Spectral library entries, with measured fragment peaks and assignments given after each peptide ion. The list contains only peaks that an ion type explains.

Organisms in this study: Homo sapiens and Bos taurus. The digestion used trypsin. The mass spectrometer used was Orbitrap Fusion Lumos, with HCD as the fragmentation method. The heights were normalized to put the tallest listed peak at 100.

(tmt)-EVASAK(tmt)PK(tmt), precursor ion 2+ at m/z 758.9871
230.169 <100%> cleaved tag
331.217 <25%> a1
359.211 <34%> b1
376.274 <64%> y1
458.279 <23%> b2
473.327 <75%> y2
529.316 <26%> b3
616.349 <16%> b4
687.384 <11%> b5
812.568 <11%> y3-H2O
988.650 <17%> y5
1044.642 <32%> b6
1059.691 <14%> y6
1158.757 <12%> y7
Confidence in the match: 0.99

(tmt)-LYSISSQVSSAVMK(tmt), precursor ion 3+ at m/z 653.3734
136.075 <17%> imm Y
216.098 <9%> int SQ
230.170 <56%> cleaved tag
343.254 <15%> b1
376.275 <79%> y1
506.318 <18%> b2
507.316 <100%> y2
575.339 <18%> b3-H2O
593.349 <66%> b3
606.384 <60%> y3
677.422 <16%> y4
688.425 <12%> b4-H2O
706.433 <85%> b4
764.454 <25%> y5
775.455 <18%> b5-H2O
793.465 <52%> b5
833.473 <7%> y6-H2O
851.485 <47%> y6
862.486 <28%> b6-H2O
880.499 <20%> b6
950.552 <8%> y7
980.559 <12%> a7
990.544 <17%> b7-H2O
1008.555 <53%> b7
Confidence in the match: 0.99

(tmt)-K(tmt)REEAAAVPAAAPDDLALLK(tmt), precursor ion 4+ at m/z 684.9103
141.102 <5%> int PA-CO
169.097 <9%> int PA
213.087 <8%> int PD
230.170 <50%> cleaved tag
240.134 <17%> int PAA
311.171 <8%> int PAAA
328.113 <76%> int PDD
376.275 <69%> y1
399.151 <11%> int APDD
438.602 <8%> b8(3+)
441.198 <9%> int PDDL
489.359 <81%> y2
494.633 <9%> b10(3+)
512.234 <9%> int PDDLA
536.830 <5%> b5(2+)
563.835 <7%> b6-NH3(2+)
572.347 <15%> b6(2+)
599.352 <9%> b7-NH3(2+)
602.443 <56%> y3
607.866 <89%> b7(2+)
648.886 <9%> b8-NH3(2+)
657.401 <100%> b8(2+)
673.480 <50%> y4
705.927 <23%> b9(2+)
741.445 <97%> b10(2+)
776.964 <78%> b11(2+)
786.564 <8%> y5
812.482 <71%> b12(2+)
901.587 <5%> y6
976.035 <30%> b15(2+)
1016.618 <7%> y7
1113.670 <15%> y8
1186.731 <5%> a7
1214.725 <19%> b7
1285.797 <27%> a8
1313.793 <27%> b8
1623.957 <5%> b12
Confidence in the match: 0.99

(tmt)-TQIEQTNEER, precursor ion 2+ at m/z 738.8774
158.092 <17%> y1-NH3
175.119 <100%> y1
230.170 <70%> cleaved tag
287.134 <9%> y2-NH3
303.222 <20%> a1
304.161 <44%> y2
331.217 <24%> b1
431.281 <14%> a2
433.204 <33%> y3
459.276 <60%> b2
530.219 <15%> y4-NH3
544.365 <16%> a3
572.360 <47%> b3
648.293 <9%> y5
701.402 <50%> b4
776.352 <28%> y6
801.465 <10%> a5
829.461 <34%> b5
905.394 <13%> y7
930.508 <12%> b6
1018.479 <12%> y8
1044.550 <10%> b7
Confidence in the match: 0.99

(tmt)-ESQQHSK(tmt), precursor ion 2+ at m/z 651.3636
110.071 <3%> imm H
230.170 <100%> cleaved tag
331.218 <13%> a1
359.212 <23%> b1
376.275 <20%> y1
446.245 <14%> b2
463.307 <19%> y2
546.307 <8%> a3
574.303 <23%> b3
600.366 <19%> y3
674.365 <9%> a4
702.361 <23%> b4
811.425 <9%> a5
839.418 <10%> b5
943.514 <9%> y6
Confidence in the match: 0.99